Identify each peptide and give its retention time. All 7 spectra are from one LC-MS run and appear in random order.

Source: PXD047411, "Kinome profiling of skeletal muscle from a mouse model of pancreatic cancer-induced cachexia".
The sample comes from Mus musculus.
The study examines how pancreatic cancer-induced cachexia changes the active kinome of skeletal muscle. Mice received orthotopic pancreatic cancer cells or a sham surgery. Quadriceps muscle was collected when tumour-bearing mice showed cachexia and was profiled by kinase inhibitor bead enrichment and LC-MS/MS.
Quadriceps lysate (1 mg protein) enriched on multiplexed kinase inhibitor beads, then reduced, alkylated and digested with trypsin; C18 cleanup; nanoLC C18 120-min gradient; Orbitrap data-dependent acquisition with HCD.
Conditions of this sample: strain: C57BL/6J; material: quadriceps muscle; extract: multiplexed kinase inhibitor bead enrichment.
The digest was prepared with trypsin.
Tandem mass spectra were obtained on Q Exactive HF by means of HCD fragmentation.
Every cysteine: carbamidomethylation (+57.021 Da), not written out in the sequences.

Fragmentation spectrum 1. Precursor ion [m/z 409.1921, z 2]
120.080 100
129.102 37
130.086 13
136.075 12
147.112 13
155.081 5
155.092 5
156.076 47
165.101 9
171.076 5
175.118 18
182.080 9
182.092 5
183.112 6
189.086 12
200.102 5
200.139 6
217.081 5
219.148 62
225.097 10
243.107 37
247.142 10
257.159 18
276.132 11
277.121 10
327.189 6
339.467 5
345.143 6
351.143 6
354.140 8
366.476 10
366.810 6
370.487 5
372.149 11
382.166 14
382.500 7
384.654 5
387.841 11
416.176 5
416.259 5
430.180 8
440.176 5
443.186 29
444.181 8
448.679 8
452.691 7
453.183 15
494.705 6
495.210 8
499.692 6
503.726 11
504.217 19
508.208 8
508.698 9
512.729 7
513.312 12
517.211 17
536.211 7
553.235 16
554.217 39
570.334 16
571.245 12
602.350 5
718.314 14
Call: VFQAESH
Probability correct: 0.99
Assigned peaks: 156.076: y1; 243.107: y2; 372.149: y3; 443.186: y4; 571.245: y5; 718.314: y6; 247.142: b2; 225.097: y2-H2O; 354.140: y3-H2O; 553.235: y5-H2O; 554.217: y5-NH3; 277.121: y5-H2O++; 351.143: y6-NH3++; 219.148: a2; 189.086: ES-CO internal; 200.102: QA internal; 217.081: ES internal; 276.132: FQ internal; 416.176: QAES internal; 120.080: immonium F
tR = 14.7 min

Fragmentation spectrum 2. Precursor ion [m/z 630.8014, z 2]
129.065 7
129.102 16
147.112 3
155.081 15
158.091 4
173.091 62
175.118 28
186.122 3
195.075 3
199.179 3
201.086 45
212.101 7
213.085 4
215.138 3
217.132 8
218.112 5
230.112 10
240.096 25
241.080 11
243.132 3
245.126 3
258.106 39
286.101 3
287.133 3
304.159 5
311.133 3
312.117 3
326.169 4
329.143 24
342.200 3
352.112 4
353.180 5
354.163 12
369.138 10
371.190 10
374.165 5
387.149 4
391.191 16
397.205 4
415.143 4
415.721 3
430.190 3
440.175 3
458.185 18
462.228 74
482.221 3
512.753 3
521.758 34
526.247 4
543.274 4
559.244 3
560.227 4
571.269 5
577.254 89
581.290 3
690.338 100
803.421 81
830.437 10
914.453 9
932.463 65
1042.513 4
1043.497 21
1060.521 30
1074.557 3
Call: AEQELLDASER
Probability correct: 0.99
Assigned peaks: 175.118: y1; 304.159: y2; 391.191: y3; 462.228: y4; 577.254: y5; 690.338: y6; 803.421: y7; 932.463: y8; 1060.521: y9; 201.086: b2; 329.143: b3; 458.185: b4; 571.269: b5; 158.091: y1-NH3; 287.133: y2-NH3; 374.165: y3-NH3; 559.244: y5-H2O; 560.227: y5-NH3; 914.453: y8-H2O; 1042.513: y9-H2O; 1043.497: y9-NH3; 521.758: y9-H2O++; 311.133: b3-H2O; 312.117: b3-NH3; 440.175: b4-H2O; 173.091: a2; 430.190: a4; 543.274: a5; 215.138: EL-CO internal; 230.112: EQ-CO internal; 240.096: EQ-H2O internal; 243.132: EL internal; 258.106: EQ internal; 342.200: LLD internal; 353.180: QEL-H2O internal; 369.138: EQE-H2O internal; 371.190: QEL internal; 387.149: EQE internal
tR = 53.7 min

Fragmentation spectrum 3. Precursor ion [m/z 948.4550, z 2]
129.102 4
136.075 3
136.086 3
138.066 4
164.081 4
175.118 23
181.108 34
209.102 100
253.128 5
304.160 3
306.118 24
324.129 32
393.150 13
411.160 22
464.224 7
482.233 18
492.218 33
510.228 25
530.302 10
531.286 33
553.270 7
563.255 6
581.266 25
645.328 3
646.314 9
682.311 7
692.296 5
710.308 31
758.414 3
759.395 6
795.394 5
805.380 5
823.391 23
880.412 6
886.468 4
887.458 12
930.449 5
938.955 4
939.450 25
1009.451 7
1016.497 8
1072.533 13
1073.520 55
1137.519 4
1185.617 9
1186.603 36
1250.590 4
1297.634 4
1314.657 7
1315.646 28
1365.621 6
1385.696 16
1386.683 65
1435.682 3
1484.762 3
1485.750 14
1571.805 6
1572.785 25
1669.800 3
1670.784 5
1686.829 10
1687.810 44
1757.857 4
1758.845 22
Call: HADSVAELGEQIDNLQ[+0.9840]R
Probability correct: 0.95
Assigned peaks: 175.118: y1; 304.160: y2; 531.286: y4; 646.314: y5; 759.395: y6; 887.458: y7; 1016.497: y8; 1073.520: y9; 1186.603: y10; 1315.646: y11; 1386.683: y12; 1485.750: y13; 1572.785: y14; 1687.810: y15; 1758.845: y16; 209.102: b2; 324.129: b3; 411.160: b4; 510.228: b5; 581.266: b6; 710.308: b7; 823.391: b8; 880.412: b9; 1009.451: b10; 1137.519: b11; 1250.590: b12; 1365.621: b13; 1297.634: y11-H2O; 1669.800: y15-H2O; 1670.784: y15-NH3; 306.118: b3-H2O; 393.150: b4-H2O; 492.218: b5-H2O; 563.255: b6-H2O; 692.296: b7-H2O; 805.380: b8-H2O; 181.108: a2; 482.233: a5; 553.270: a6; 682.311: a7; 795.394: a8; 939.450: precursor-H2O++
tR = 76.7 min

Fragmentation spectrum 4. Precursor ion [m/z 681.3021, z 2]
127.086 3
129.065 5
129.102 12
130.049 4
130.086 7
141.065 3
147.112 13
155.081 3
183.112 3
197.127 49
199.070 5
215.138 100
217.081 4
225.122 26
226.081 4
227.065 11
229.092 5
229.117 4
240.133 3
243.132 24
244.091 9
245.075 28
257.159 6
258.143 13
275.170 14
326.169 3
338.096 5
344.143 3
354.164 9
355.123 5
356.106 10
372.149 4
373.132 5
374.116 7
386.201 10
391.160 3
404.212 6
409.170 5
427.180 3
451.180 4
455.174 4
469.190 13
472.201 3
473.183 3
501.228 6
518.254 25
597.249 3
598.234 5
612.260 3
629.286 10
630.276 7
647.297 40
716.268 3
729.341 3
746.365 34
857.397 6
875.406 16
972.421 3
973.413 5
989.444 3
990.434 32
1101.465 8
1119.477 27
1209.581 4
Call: ELEN[+0.9840]EVENEQK
Probability correct: 0.99
Assigned peaks: 147.112: y1; 275.170: y2; 404.212: y3; 518.254: y4; 647.297: y5; 746.365: y6; 875.406: y7; 990.434: y8; 1119.477: y9; 243.132: b2; 129.102: y1-H2O; 130.086: y1-NH3; 257.159: y2-H2O; 258.143: y2-NH3; 386.201: y3-H2O; 501.228: y4-NH3; 629.286: y5-H2O; 630.276: y5-NH3; 729.341: y6-NH3; 857.397: y7-H2O; 972.421: y8-H2O; 973.413: y8-NH3; 1101.465: y9-H2O; 225.122: b2-H2O; 354.164: b3-H2O; 469.190: b4-H2O; 598.234: b5-H2O; 215.138: a2; 217.081: EN[+0.9840]-CO internal; 226.081: EN-H2O internal; 227.065: EN[+0.9840]-H2O internal; 229.117: EV internal; 244.091: EN internal; 245.075: EN[+0.9840] internal; 344.143: N[+0.9840]EV internal; 355.123: ENE-H2O internal; 356.106: EN[+0.9840]E-H2O internal; 372.149: NEQ internal; 373.132: ENE internal; 374.116: EN[+0.9840]E internal; 472.201: EVEN internal; 473.183: EN[+0.9840]EV internal
tR = 36.2 min

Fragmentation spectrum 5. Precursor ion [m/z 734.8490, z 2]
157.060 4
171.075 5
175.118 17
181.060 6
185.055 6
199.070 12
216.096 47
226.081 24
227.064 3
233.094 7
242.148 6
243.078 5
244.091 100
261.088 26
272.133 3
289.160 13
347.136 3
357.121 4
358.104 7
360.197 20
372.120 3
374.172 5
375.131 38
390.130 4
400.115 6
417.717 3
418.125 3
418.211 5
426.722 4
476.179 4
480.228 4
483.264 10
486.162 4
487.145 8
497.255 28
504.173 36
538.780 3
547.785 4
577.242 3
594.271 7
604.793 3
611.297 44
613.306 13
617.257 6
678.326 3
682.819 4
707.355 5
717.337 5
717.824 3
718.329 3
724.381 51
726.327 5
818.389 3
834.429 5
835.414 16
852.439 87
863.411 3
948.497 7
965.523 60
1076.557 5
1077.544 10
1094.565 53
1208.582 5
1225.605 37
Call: NEMEIQLNHANR
Probability correct: 0.99
Assigned peaks: 175.118: y1; 289.160: y2; 360.197: y3; 497.255: y4; 611.297: y5; 724.381: y6; 852.439: y7; 426.722: y7++; 965.523: y8; 483.264: y8++; 1094.565: y9; 547.785: y9++; 1225.605: y10; 613.306: y10++; 244.091: b2; 375.131: b3; 504.173: b4; 617.257: b5; 272.133: y2-NH3; 480.228: y4-NH3; 594.271: y5-NH3; 707.355: y6-NH3; 835.414: y7-NH3; 418.211: y7-NH3++; 948.497: y8-NH3; 1076.557: y9-H2O; 1077.544: y9-NH3; 538.780: y9-H2O++; 1208.582: y10-NH3; 604.793: y10-NH3++; 226.081: b2-H2O; 227.064: b2-NH3; 357.121: b3-H2O; 358.104: b3-NH3; 486.162: b4-H2O; 487.145: b4-NH3; 216.096: a2; 347.136: a3; 476.179: a4; 726.327: precursor-NH3++; 233.094: EM-CO internal; 242.148: IQ internal; 243.078: EM-H2O internal; 261.088: EM internal; 372.120: EME-H2O internal; 374.172: MEI internal; 390.130: EME internal
tR = 68.0 min

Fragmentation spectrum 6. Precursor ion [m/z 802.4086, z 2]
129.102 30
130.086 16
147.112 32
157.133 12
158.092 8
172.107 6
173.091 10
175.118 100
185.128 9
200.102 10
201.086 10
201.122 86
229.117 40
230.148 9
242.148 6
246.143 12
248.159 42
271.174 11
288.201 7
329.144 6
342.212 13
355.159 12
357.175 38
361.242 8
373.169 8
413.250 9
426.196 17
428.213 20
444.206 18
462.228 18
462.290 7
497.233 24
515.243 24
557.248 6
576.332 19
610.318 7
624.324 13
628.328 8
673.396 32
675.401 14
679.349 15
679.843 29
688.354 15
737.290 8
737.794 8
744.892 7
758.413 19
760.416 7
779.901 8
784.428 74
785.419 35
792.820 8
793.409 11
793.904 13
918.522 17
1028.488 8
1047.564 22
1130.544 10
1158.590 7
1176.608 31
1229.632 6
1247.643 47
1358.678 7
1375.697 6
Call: DLQAEEDKVNTLTK
Probability correct: 0.99
Assigned peaks: 147.112: y1; 248.159: y2; 361.242: y3; 462.290: y4; 576.332: y5; 675.401: y6; 918.522: y8; 1047.564: y9; 1176.608: y10; 1247.643: y11; 624.324: y11++; 1375.697: y12; 688.354: y12++; 744.892: y13++; 229.117: b2; 357.175: b3; 428.213: b4; 557.248: b5; 1028.488: b9; 129.102: y1-H2O; 130.086: y1-NH3; 230.148: y2-H2O; 1158.590: y10-H2O; 1229.632: y11-H2O; 1358.678: y12-NH3; 679.349: y12-H2O++; 679.843: y12-NH3++; 201.122: a2; 793.409: precursor-H2O++; 172.107: QA-CO internal; 173.091: AE-CO internal; 200.102: QA internal; 201.086: AE internal; 242.148: LQ internal; 329.144: QAE internal; 342.212: KVN internal; 355.159: EDK-H2O internal; 373.169: EDK internal; 793.904: precursor-H2O++ 13C
tR = 55.2 min

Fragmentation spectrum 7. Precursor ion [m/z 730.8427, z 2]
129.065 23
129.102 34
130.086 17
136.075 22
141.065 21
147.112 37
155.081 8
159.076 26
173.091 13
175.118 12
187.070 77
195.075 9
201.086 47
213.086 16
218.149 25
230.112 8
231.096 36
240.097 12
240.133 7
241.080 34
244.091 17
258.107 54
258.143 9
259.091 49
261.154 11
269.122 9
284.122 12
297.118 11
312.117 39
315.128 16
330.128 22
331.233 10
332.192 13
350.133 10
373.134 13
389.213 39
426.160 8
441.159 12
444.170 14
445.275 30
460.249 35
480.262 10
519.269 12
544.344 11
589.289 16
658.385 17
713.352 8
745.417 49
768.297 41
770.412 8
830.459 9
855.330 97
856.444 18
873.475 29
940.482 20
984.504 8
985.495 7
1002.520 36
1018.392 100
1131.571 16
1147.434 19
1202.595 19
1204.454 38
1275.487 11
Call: EEAEEQSNVNLAK
Probability correct: 0.99
Assigned peaks: 147.112: y1; 218.149: y2; 331.233: y3; 445.275: y4; 544.344: y5; 658.385: y6; 745.417: y7; 873.475: y8; 1002.520: y9; 1202.595: y11; 259.091: b2; 330.128: b3; 129.102: y1-H2O; 130.086: y1-NH3; 856.444: y8-NH3; 984.504: y9-H2O; 985.495: y9-NH3; 241.080: b2-H2O; 312.117: b3-H2O; 441.159: b4-H2O; 231.096: a2
tR = 29.2 min